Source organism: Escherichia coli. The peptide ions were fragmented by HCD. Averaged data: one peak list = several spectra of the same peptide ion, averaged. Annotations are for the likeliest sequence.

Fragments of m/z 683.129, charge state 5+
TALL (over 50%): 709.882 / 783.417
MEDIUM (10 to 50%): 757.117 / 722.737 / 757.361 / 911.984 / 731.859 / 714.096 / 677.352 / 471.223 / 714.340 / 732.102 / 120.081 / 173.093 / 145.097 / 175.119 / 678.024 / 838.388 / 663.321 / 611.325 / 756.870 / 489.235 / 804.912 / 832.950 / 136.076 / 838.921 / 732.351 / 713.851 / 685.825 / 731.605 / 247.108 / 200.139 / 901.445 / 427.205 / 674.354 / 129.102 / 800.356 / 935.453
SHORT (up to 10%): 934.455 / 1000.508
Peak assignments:
  175.119 y1
  427.205 y3
  611.325 y5
  800.356 y19^3+
  489.235 b4
  471.223 b4-H2O
  247.108 a2
  136.076 Y immonium
Assignment: Q(pyro)YITALNIIHYM(ox)HDKYSYEASLM(ox)ALHDR (weak)